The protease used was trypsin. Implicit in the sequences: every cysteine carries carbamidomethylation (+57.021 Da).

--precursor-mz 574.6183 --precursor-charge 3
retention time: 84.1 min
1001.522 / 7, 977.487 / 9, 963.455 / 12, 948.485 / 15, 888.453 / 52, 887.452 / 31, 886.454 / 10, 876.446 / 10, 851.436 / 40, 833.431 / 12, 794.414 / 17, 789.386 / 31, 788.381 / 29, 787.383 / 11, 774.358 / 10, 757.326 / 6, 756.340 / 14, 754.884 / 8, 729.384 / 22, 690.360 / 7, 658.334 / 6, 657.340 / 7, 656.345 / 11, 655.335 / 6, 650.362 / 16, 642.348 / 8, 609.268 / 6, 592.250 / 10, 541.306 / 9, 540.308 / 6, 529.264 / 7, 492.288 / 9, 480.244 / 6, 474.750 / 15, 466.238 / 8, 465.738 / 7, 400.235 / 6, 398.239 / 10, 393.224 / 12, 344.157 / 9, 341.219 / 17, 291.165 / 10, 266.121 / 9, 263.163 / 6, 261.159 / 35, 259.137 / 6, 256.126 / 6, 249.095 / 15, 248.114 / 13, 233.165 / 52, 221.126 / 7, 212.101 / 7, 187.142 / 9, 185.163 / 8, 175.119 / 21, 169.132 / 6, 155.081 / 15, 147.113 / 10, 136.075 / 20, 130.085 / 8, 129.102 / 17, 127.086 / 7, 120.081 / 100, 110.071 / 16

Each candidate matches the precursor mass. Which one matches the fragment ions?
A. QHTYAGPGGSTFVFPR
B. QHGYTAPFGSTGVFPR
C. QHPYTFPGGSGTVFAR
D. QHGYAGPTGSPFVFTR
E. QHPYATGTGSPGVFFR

QHPYTFPGGSGTVFAR, listed as C.

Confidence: 99%
Annotated peaks:
175.119 y1
393.224 y3
492.288 y4
650.362 y6
794.414 y8
851.436 y9
948.485 y10
474.750 y10^2
266.121 b2
774.358 b6
833.431 y9-H2O
465.738 y10-H2O^2
466.238 y10-NH3^2
788.381 y15-H2O^2
248.114 b2-H2O
249.095 b2-NH3
609.268 b5-H2O
756.340 b6-H2O
757.326 b6-NH3
127.086 int. PG-CO
155.081 int. PG
212.101 int. PGG
110.071 imm H
120.081 imm F
136.075 imm Y